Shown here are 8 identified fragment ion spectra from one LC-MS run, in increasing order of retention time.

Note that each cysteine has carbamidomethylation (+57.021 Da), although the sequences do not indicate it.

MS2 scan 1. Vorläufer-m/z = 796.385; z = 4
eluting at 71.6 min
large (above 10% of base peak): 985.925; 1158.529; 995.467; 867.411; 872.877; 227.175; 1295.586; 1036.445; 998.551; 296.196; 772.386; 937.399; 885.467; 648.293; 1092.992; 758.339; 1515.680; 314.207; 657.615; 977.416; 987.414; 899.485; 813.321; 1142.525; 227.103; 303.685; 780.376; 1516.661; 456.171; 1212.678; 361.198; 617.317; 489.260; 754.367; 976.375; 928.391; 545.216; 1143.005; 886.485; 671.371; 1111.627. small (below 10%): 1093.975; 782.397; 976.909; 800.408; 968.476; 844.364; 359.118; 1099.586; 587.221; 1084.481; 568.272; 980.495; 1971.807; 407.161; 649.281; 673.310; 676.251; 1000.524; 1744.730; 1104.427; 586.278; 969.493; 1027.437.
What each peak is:
y16^2: 985.93
y8: 1158.53
y7: 995.47
y6: 867.41
y14^2: 872.88
b2: 227.18
y9: 1295.59
y17^2: 1036.45
b9: 998.55
b3-H2O: 296.20
y15^2: 937.40
y9^2: 648.29
y18^2: 1092.99
y11^2: 758.34
y11: 1515.68
b3: 314.21
y16^3: 657.62
y16-NH3^2: 977.42
b8: 899.49
y19^2: 1142.53
internal PE: 227.10
y5: 780.38
internal PEGGD: 456.17
b11: 1212.68
y2: 361.20
y4: 617.32
y3: 489.26
b7-NH3: 754.37
y15-H2O^2: 928.39
b10: 1111.63
y16-H2O^2: 976.91
y13^2: 844.36
internal END: 359.12
y18-NH3^2: 1084.48
y14: 1744.73
y17-H2O^2: 1027.44
Proposed peptides:
1. ILSVENDKVLTPEGGDGYHYQSYQQWR (99%)
Chemical formula: C142H208N38O46
Bonds covered: 18 of 26
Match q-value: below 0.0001
Protein: Levansucrase (ftf, P11701)

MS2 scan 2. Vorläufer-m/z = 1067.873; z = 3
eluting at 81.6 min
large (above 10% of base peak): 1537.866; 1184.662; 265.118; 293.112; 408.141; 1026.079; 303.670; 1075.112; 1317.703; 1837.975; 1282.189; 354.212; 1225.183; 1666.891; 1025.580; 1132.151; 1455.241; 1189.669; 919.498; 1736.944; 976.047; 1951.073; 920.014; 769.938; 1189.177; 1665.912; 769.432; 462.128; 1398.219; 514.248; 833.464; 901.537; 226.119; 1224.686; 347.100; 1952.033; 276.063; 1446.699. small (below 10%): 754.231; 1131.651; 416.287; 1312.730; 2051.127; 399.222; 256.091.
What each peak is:
y14: 1537.87
y11: 1184.66
a2: 265.12
b2: 293.11
b3: 408.14
y20^2 13C: 1026.08
y21^2: 1075.11
y26^2: 1317.70
y18: 1837.98
y25^2: 1282.19
internal PQK: 354.21
y24^2 13C: 1225.18
y20^2: 1025.58
y28^2: 1455.24
y23^2 13C: 1189.67
y18^2: 919.50
y17: 1736.94
y19^2: 976.05
y19: 1951.07
y14^2 13C: 769.94
y23^2: 1189.18
y16: 1665.91
y14^2: 769.43
internal DCAD: 462.13
y16^2: 833.46
y8: 901.54
internal PQ: 226.12
y24^2: 1224.69
internal DCA: 347.10
internal DC: 276.06
b6: 754.23
y22^2: 1131.65
y4: 416.29
y12: 1312.73
internal ADLV: 399.22
Proposed peptides:
1. YEDCADADLVVITAGAPQKPGETRLDLVGK (99%)
Chemical formula: C138H225N37O48S
Bonds covered: 18 of 29
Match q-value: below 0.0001
Protein: L-lactate dehydrogenase (ldh, P26283)

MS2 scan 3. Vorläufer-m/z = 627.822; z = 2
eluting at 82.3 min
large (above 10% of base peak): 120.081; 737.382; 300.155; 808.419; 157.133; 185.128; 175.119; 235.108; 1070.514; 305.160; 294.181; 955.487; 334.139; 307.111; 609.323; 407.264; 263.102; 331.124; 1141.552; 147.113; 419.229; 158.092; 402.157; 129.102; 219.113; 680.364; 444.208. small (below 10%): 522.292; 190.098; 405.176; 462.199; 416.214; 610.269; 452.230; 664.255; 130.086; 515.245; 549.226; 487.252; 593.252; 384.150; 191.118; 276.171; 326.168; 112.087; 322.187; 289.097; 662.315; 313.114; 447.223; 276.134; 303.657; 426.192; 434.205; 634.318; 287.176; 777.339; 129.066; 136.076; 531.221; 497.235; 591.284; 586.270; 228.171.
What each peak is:
imm(F): 120.08
y7: 737.38
b3: 300.16
y8: 808.42
a2: 157.13
b2: 185.13
internal DF-CO: 235.11
y10: 1070.51
y2: 294.18
y9: 955.49
internal ADF: 334.14
y5: 609.32
y3: 407.26
internal DF: 263.10
internal GASD: 331.12
y11: 1141.55
y1: 147.11
a4: 419.23
y1-H2O: 129.10
internal FA: 219.11
y6: 680.36
y4: 522.29
internal ADFA: 405.18
y1-NH3: 130.09
internal FA-CO: 191.12
y2-H2O: 276.17
b4: 447.22
internal FAG: 276.13
internal AG: 129.07
Proposed peptides:
1. LADFAGASDIFK (99%)
Chemical formula: C58H87N13O18
Bonds covered: 11 of 11
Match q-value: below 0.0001
Protein: Putative competence-damage inducible protein (cinA, Q8DRX2)

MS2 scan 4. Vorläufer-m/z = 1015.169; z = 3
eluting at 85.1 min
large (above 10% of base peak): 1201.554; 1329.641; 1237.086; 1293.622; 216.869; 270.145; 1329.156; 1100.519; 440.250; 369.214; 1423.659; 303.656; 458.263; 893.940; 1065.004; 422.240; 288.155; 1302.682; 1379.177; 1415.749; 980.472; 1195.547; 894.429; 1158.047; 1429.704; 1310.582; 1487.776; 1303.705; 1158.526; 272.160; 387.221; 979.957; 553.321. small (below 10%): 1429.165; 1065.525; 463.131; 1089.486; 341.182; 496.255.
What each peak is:
y10: 1201.55
y23^2: 1237.09
y24^2: 1293.62
b3-H2O: 270.15
y25^2: 1329.16
y20^2: 1100.52
b5-H2O: 440.25
b4-H2O: 369.21
b5: 458.26
y15^2: 893.94
y19^2: 1065.00
b3: 288.16
y21^2: 1158.05
internal TVA: 272.16
b4: 387.22
y17^2: 979.96
y4: 496.26
Proposed peptides:
1. SVTVAIASDAGIGDRLNMAYQNSNVTYGR (90%)
Chemical formula: C128H207N39O45S
Bonds covered: 11 of 28
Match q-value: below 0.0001
Protein: P-type Ca(2+) transporter (SMU_723, Q8DV01)

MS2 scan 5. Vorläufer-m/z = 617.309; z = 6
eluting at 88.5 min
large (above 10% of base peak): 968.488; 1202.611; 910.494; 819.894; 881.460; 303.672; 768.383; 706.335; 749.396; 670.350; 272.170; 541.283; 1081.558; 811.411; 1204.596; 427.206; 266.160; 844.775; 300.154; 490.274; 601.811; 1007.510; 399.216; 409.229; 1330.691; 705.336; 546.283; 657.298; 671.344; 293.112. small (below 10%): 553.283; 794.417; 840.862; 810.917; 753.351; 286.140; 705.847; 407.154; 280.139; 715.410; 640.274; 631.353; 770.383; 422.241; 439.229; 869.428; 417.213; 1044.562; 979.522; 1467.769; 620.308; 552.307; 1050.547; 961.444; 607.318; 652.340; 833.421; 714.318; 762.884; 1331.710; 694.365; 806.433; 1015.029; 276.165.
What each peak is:
y8: 968.49
y10: 1202.61
y16^2: 910.49
y7: 881.46
y6: 768.38
y20^3: 749.40
internal FAAH: 427.21
b3: 300.15
internal PGVVH: 490.27
y10^2: 601.81
y11: 1330.69
y9^2: 553.28
internal DGI: 286.14
internal YEN: 407.15
internal AAH: 280.14
y3: 439.23
y12: 1467.77
y4: 552.31
Proposed peptides:
1. ADLYENFTDVDGIFAAHPGVVHKPHSISELTYR (90%)
Chemical formula: C168H248N44O51
Bonds covered: 12 of 32
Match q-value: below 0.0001
Protein: Aspartokinase (IGS65_000050, A0AAX1K2Q1)

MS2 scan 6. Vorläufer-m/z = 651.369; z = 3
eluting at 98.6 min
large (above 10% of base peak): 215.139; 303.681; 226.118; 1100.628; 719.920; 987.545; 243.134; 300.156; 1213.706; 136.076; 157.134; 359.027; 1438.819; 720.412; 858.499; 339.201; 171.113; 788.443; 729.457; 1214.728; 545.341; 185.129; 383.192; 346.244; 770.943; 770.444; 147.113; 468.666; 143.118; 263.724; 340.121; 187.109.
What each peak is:
a2: 215.14
internal PQ: 226.12
y10: 1100.63
y13^2: 719.92
y9: 987.55
b2: 243.13
b3: 300.16
y11: 1213.71
internal AL-CO: 157.13
y13: 1438.82
y8: 858.50
internal PQI: 339.20
internal GI: 171.11
y7: 729.46
y5: 545.34
internal AL: 185.13
y3: 346.24
y14^2 13C: 770.94
y14^2: 770.44
y1: 147.11
internal GI-CO: 143.12
Proposed peptides:
1. IEGITPQILEEALAQAKK (90%)
Chemical formula: C87H150N22O28
Bonds covered: 12 of 17
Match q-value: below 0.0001
Protein: Polyribonucleotide nucleotidyltransferase (pnp, Q8DWB2)

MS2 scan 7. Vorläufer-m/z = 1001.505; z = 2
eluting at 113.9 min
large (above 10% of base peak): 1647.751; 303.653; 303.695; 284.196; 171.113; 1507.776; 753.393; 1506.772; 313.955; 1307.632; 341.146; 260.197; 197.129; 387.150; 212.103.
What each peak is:
b3: 284.20
b2: 171.11
y6: 753.39
y10: 1307.63
internal PNE: 341.15
y2: 260.20
internal PN: 212.10
Proposed peptides:
1. IGLAPNEYDYLYQAMLK (90%)
Chemical formula: C93H140N20O27S
Bonds covered: 5 of 16
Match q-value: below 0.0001
Protein: DNA primase (dnaG, A0AAX1K651)

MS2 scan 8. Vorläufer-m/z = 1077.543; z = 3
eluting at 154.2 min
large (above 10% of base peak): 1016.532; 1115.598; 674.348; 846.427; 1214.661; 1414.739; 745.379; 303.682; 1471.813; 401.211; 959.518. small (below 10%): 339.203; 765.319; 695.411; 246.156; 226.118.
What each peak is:
y10: 1016.53
y11: 1115.60
y6: 674.35
y8: 846.43
y12: 1214.66
y7: 745.38
y15: 1471.81
y9: 959.52
internal PQL: 339.20
b7-H2O: 765.32
y2: 246.16
internal PQ: 226.12
Proposed peptides:
1. SMQTYTAFFNTEPQLGSLVVGITAGLEEAR (90%)
Chemical formula: C143H224N36O47S
Bonds covered: 9 of 29
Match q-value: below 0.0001
Protein: PTS system mannose/fructose/sorbose family transporter subunit IID (IGS65_008850, A0AAX1K1Z8)

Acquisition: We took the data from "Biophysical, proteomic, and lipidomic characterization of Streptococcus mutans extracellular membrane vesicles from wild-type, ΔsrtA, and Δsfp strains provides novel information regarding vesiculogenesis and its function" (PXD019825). Source species: Streptococcus mutans serotype C. The protein sample was treated with trypsin for digestion. MS instrument: Q Exactive HF.